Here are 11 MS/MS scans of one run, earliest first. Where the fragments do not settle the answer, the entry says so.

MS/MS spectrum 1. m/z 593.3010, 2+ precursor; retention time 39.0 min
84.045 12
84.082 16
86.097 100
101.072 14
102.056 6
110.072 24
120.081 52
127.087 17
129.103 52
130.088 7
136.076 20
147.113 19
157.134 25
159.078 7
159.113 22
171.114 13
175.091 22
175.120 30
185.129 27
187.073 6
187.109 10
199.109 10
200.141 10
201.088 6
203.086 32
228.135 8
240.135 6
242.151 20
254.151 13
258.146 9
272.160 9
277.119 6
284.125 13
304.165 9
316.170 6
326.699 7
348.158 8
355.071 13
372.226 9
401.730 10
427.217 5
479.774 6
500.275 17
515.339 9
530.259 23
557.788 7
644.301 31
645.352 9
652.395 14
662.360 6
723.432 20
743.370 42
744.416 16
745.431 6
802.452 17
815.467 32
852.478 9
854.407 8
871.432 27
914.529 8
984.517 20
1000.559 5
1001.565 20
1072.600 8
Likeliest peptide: ADFEAHNILR (probable, 90%)
Peak labels: immonium E-18 = 84.05; immonium L/I = 86.10; immonium E = 102.06; immonium H = 110.07; immonium F = 120.08; a2 = 159.08; y1 = 175.12; b2 = 187.07; y5^2 = 326.70; FEA internal = 348.16; y8^2 = 500.28; y4 = 515.34; y9^2 = 557.79; y5 = 652.40; y6 = 723.43; y7 = 852.48

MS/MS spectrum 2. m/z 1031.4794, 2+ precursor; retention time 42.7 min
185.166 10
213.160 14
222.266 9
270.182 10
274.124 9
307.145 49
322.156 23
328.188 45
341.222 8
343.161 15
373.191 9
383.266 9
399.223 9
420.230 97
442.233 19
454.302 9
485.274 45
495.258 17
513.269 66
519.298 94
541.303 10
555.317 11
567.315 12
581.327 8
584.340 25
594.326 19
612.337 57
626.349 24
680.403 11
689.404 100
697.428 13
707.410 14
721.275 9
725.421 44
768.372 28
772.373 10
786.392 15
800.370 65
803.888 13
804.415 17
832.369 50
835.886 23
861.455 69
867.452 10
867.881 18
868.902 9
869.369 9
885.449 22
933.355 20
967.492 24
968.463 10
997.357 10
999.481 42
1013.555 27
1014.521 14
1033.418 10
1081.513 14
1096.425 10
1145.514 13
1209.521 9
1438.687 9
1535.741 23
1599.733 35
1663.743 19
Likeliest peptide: VLDAPGGGSVLVM(+31.99)EHMDM(+15.99)R (unlikely, 30%); or VLDAPGGGSVLVMEHM(+31.99)DM(+15.99)R (unlikely, 10%)
Peak labels (top candidate): a2 = 185.17; b2 = 213.16; y2 = 322.16; b3 = 328.19; b4 = 399.22; y15-64^2 = 800.37; y15^2 = 832.37; y16-64^2 = 835.89; y16^2 = 867.88; y7-64 = 933.36; y7 = 997.36; precursor-64^2 = 999.48; y8 = 1096.43; y9-64 = 1145.51; y9 = 1209.52; y15-64 = 1599.73; y15 = 1663.74

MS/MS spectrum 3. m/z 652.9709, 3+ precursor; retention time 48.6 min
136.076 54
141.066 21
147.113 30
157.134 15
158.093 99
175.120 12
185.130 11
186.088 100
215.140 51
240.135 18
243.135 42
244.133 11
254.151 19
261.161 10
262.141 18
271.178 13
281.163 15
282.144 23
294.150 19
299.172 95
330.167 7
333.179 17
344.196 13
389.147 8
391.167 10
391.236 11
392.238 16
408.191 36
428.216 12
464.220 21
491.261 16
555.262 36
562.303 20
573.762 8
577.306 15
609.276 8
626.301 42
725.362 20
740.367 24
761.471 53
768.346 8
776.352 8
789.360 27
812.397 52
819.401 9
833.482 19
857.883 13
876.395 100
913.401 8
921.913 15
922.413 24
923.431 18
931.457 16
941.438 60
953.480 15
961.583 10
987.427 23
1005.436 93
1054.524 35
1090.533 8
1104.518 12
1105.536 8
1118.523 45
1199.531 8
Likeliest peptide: LEYN(-17.03)YNSHNVYIMADK (unlikely, 35%); or LEYNYN(-17.03)SHNVYIMADK (unlikely, 35%)
Peak labels (top candidate): immonium Y = 136.08; y1 = 147.11; a2 = 215.14; b2 = 243.14; y2-18 = 244.13; y2 = 262.14; y3 = 333.18; y4 = 464.22; y5 = 577.31; b10^2 = 609.28; y6 = 740.37; y13^2 = 776.35; y14^2 = 857.88; y15-18^2 = 913.40; y15^2 = 922.41; y8 = 953.48; y9 = 1090.53; b10-18 = 1199.53

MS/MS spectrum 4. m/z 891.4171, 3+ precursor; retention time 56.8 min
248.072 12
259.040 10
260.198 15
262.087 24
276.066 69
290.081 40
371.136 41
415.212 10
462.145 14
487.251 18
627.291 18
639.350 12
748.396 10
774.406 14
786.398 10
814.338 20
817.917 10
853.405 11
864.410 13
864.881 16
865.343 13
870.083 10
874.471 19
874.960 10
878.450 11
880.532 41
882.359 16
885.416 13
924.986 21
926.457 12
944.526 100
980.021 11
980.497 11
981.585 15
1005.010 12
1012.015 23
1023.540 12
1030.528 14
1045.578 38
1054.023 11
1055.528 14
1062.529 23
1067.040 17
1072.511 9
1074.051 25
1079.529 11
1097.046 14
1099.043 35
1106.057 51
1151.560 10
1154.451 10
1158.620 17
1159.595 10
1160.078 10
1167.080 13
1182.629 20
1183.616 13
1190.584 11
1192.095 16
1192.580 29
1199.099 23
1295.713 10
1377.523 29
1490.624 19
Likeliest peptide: DC(+57.02)WSTC(+71.04)TLSHDIHTPVNM(+15.99)QVLK (probable, 90%)
Peak labels: a2 = 248.07; y2 = 260.20; NM(+15.99) internal = 262.09; b2 = 276.07; b3 = 462.15; y11-18^2 = 639.35; y6 = 748.40; y13^2 = 774.41; b13^2 = 814.34; y14^2 = 817.92; precursor-64^3 = 870.08; y15^2 = 874.47; y8-64 = 880.53; precursor-18^3 = 885.42; y16^2 = 924.99; y8 = 944.53; y17^2 = 1012.02; y9 = 1045.58; y18-17^2 = 1054.02; y18^2 = 1062.53; y19-64^2 = 1074.05; y19-18^2 = 1097.05; y19^2 = 1106.06; y10 = 1182.63; y20-17^2 = 1190.58; y20^2 = 1199.10; y11 = 1295.71; b11 = 1377.52; b12 = 1490.62

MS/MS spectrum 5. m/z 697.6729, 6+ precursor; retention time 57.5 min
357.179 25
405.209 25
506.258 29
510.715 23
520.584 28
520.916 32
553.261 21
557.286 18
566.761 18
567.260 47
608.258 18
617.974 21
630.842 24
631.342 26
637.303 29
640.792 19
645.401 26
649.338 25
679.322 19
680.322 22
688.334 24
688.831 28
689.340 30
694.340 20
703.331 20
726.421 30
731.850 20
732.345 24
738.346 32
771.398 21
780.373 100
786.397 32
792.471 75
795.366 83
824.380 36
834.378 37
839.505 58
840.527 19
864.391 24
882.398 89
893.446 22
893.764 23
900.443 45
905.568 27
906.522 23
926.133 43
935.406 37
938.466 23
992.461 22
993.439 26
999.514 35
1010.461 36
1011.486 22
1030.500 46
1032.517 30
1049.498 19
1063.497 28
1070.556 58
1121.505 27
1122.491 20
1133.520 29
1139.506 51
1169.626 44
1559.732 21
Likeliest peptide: QDLPGDPAKEEPQPPPQHHVLYFPGDVQNYHEIMTR isolated at M+1 (unlikely, 20%); or QDLPGDPAKEEPQ(+0.98)PPPQHHVLYFPGDVQNYHEIMTR (unlikely, 15%); or QDLPGDPAKEEPQPPPQ(+0.98)HHVLYFPGDVQNYHEIMTR (unlikely, 10%); or Q(+0.98)DLPGDPAKEEPQPPPQHHVLYFPGDVQNYHEIMTR (unlikely, 5%)
Peak labels (top candidate): b3 = 357.18; y13^3 = 520.58; y13^3+i = 520.92; PPPQH internal = 557.29; y10-17^2 = 637.30; y5 = 649.34; b13-18^2 = 694.34; b13^2 = 703.33; y12^2 = 731.85; y13^2 = 780.37; y6 = 786.40; y22^3 = 893.45; y17-18^2 = 1032.52; y8 = 1063.50; y13 = 1559.73

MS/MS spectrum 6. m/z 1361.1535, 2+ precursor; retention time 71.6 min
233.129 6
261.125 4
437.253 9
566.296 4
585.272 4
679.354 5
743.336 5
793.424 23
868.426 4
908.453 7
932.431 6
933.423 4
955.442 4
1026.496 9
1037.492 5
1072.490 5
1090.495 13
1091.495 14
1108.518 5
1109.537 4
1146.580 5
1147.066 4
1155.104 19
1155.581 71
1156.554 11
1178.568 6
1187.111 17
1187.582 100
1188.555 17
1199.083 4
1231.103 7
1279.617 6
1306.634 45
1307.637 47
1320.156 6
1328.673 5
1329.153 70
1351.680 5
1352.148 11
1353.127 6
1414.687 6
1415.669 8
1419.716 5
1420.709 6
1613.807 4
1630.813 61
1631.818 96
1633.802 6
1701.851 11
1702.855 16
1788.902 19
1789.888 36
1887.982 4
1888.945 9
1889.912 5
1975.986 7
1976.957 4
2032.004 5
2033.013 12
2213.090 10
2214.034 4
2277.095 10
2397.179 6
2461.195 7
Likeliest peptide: YPSPPM(+15.99)GSVSAPN(+0.98)LPTAEDNLEYVR (probable, 85%)
Peak labels: a2 = 233.13; b2 = 261.13; y3 = 437.25; y4 = 566.30; PPM(+15.99)GSV internal = 585.27; y6 = 793.42; b9-64 = 868.43; y7 = 908.45; b9 = 932.43; b11-64 = 1026.50; y8 = 1037.49; b11-18 = 1072.49; b11 = 1090.50; y9-17 = 1091.50; y9 = 1108.52; y22-64^2 = 1155.58; y22-18^2 = 1178.57; y22^2 = 1187.58; y23^2 = 1231.10; y24^2 = 1279.62; y11 = 1306.63; y11+i = 1307.64; precursor-64^2 = 1329.15; precursor-18^2 = 1352.15; b14 = 1415.67; y12 = 1419.72; y12+i = 1420.71; y14-18 = 1613.81; y14 = 1631.82; y15 = 1702.86; y16 = 1789.89; y17 = 1888.95; y18 = 1975.99; y19 = 2033.01; y21-64 = 2213.09; y21 = 2277.10; y23-64 = 2397.18; y23 = 2461.20

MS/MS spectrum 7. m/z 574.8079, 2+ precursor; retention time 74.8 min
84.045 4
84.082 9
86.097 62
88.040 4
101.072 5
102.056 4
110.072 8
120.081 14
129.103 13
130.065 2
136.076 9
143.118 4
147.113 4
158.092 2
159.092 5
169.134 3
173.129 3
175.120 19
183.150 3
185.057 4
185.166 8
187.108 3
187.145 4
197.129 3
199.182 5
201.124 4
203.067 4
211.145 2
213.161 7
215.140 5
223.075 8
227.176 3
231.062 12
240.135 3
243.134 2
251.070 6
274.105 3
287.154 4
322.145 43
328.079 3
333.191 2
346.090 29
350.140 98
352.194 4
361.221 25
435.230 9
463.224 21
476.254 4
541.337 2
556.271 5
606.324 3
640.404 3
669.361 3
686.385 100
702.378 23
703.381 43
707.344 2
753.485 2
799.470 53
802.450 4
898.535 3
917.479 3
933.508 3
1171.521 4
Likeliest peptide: C(+47.98)VVILPDSVR (probable, 85%)
Peak labels: immonium L/I = 86.10; immonium D = 88.04; y1-17 = 158.09; y1 = 175.12; LP-28 internal = 183.15; DS-18 internal = 185.06; VI-28 internal = 185.17; SV internal = 187.11; IL-28 internal = 199.18; DS internal = 203.07; LP internal = 211.15; VI internal = 213.16; a2 = 223.08; IL internal = 227.18; b2 = 251.07; y5^2 = 287.15; a3 = 322.15; b3 = 350.14; y3 = 361.22; a4 = 435.23; b4 = 463.22; y5-17 = 556.27; y6-17 = 669.36; y6 = 686.39; y7 = 799.47; y8 = 898.54

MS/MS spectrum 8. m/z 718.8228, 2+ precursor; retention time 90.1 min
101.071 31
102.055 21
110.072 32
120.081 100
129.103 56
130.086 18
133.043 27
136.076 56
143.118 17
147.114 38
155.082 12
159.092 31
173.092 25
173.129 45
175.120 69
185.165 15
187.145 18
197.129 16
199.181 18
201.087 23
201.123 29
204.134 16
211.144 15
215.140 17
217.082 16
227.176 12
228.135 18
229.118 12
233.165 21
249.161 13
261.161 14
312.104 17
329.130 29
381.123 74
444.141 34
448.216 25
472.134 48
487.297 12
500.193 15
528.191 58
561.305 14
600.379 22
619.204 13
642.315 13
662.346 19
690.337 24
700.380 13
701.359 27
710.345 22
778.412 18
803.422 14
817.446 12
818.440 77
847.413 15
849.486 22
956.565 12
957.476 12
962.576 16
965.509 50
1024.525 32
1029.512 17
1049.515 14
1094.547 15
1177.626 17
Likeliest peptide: C(+39.99)PAC(+57.02)FVGTITGDR (likely, 70%)
Peak labels: immonium F = 120.08; immonium C(cam) = 133.04; y1 = 175.12; b3 = 312.10; PAC(+57.02) internal = 329.13; a4 = 444.14; y4 = 448.22; b4 = 472.13; y5 = 561.31; b5 = 619.20; y6 = 662.35; y7-18 = 701.36; y8 = 818.44; y9 = 965.51

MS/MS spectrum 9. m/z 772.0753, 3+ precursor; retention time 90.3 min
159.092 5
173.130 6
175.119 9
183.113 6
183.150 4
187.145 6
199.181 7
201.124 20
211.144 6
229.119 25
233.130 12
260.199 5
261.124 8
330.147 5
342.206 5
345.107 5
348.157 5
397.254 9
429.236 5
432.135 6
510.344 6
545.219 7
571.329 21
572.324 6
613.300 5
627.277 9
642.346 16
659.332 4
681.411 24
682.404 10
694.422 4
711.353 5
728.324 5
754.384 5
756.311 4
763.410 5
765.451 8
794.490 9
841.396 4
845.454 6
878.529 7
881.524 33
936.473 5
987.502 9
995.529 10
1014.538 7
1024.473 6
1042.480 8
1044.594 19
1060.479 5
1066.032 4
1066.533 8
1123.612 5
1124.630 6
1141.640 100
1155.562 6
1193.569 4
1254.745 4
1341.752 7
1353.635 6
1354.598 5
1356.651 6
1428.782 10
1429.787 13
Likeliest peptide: LDLSN(+0.98)NDISSLPYSLGNLHLK (possible, 55%); or LDLSNN(+0.98)DISSLPYSLGNLHLK (possible, 40%)
Peak labels (top candidate): LP-28 internal = 183.15; a2 = 201.12; LP internal = 211.14; b2 = 229.12; PY-28 internal = 233.13; y2 = 260.20; PY internal = 261.12; PYS-18 internal = 330.15; b3 = 342.21; N(+0.98)ND internal = 345.11; PYS internal = 348.16; y3 = 397.25; b4 = 429.24; SN(+0.98)ND internal = 432.14; y4 = 510.34; y10^2 = 571.33; y6 = 681.41; b7-17 = 756.31; y7 = 794.49; y8 = 881.52; b10-18 = 1042.48; y9 = 1044.59; b10 = 1060.48; y10-18 = 1123.61; y10-17 = 1124.63; y10 = 1141.64; b11-18 = 1155.56; y11 = 1254.75; y12 = 1341.75; y13 = 1428.78; y13+i = 1429.79

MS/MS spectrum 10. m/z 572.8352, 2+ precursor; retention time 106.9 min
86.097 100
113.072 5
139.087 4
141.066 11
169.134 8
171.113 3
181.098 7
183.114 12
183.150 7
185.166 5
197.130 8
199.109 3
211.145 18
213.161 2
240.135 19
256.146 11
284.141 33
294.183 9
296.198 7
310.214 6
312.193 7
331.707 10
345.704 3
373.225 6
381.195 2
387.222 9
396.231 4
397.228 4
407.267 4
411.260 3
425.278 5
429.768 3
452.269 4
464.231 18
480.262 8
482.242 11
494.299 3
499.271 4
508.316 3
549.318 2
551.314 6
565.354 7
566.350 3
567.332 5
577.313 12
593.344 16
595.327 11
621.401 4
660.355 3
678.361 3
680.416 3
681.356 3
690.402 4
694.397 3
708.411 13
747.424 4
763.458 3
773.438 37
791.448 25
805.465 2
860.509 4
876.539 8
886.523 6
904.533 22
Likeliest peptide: not identified

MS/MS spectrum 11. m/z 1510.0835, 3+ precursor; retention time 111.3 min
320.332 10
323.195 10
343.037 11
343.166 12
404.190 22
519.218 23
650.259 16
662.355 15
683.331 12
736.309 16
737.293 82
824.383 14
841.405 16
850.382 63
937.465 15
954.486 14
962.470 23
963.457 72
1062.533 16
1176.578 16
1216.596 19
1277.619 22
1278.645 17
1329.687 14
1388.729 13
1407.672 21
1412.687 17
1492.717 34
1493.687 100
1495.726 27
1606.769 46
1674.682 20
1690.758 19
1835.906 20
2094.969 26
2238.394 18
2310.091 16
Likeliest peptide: LDNLQQEIDFLTALYQAELSQMQTQISETNVILSMDNN(+0.98)R (likely, 70%); or LDNLQQEIDFLTALYQAELSQMQTQISETNVILSMDN(+0.98)NR (unlikely, 25%)
Peak labels (top candidate): b3 = 343.17; y3 = 404.19; y4 = 519.22; y5 = 650.26; y6 = 737.29; b7-17 = 824.38; b7 = 841.41; y7 = 850.38; b8-17 = 937.47; b8 = 954.49; y8 = 963.46; y9 = 1062.53; y10 = 1176.58; b10 = 1216.60; y11 = 1277.62; b11 = 1329.69; b12-18 = 1412.69; y13 = 1493.69; y14 = 1606.77; y16 = 1835.91; y18 = 2094.97; y20 = 2310.09

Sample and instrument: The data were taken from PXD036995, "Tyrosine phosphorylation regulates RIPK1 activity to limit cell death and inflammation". Sample from Homo sapiens. Experimental condition: strain: HEK293T; material: cells; genotype: overexpression of Flag-tagged human RIPK1; treatment: anti-Flag pull-down of Flag-RIPK1; extract: anti-Flag immunoprecipitate, in-gel tryptic digest. Enzyme used for proteolysis: trypsin. The measurements used Orbitrap Fusion as the mass spectrometer and HCD for fragmentation.